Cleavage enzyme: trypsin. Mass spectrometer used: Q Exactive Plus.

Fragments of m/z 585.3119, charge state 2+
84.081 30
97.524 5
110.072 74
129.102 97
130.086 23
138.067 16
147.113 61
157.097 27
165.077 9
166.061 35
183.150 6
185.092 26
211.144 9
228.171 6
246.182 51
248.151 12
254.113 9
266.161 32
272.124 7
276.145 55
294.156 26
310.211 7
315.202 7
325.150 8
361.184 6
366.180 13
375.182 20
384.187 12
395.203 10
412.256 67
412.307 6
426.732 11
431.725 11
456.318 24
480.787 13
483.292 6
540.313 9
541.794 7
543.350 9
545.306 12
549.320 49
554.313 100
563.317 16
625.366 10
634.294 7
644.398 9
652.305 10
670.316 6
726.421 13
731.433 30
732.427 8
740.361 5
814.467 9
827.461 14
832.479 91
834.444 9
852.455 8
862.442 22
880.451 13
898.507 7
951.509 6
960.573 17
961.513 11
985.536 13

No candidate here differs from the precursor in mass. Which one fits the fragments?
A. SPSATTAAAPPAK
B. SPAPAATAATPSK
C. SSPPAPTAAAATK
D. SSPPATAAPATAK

The answer is A, SPSATTAAAPPAK.

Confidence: very strong
Peak annotations: y1 at 147.11, y3 at 315.20, y4 at 412.26, y5 at 483.29, y7 at 625.37, y8 at 726.42, y9 at 827.46, y10 at 898.51, y11 at 985.54, y12²⁺ at 541.79, b2 at 185.09, b3 at 272.12, y1-H2O at 129.10, y1-NH3 at 130.09, b3-H2O at 254.11, b4-H2O at 325.15, b9-H2O at 740.36, a2 at 157.10, Imm-K-NH3 at 84.08